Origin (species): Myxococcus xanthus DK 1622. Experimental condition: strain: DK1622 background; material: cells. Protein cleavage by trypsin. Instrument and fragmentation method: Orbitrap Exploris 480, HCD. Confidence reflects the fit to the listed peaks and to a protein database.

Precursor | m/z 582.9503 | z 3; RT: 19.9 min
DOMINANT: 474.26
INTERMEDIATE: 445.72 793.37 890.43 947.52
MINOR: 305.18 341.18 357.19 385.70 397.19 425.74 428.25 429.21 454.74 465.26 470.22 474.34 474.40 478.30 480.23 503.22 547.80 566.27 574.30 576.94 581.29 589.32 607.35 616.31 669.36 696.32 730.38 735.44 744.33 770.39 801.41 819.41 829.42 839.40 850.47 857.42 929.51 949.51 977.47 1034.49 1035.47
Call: GMKGELPGSPPDFEASK (near certain, 99%)
Molecular formula: C76H119N19O26S
Calculated monoisotopic mass: 1745.8294 Da
Intensity explained: 32%
From protein: Uncharacterized protein (MXAN_7390, Q1CVS6)
Protein positions: 110-126
Organism: Myxococcus xanthus
Precursor neutral mass: 1745.829 Da
Peak labels:
- y(8)++, 445.72
- y(7), 793.37
- y(8), 890.43
- b(6), 616.31
- b(9), 857.42
- b(8), 770.39
- y(9), 977.47
- b(9)-H2O, 839.40
- int(KGEL), 428.25
- y(10), 1034.49
- y(7)++, 397.19
- y(9)-H2O++, 480.23
- y(5), 581.29
- a(9), 829.42
- precursor-H2O+++, 576.94
- y(11)++, 566.27
- y(6), 696.32
- b(7)++, 357.19
- b(9)++, 429.21
- y(3), 305.18
- b(8)++, 385.70
- b(5), 503.22
Likely interfering peptide: AFPDKEFLAK (2+, m/z 583.32): y(4) 478.30, y(5) 607.35, y(6) 735.44, y(7) 850.47, y(8) 947.52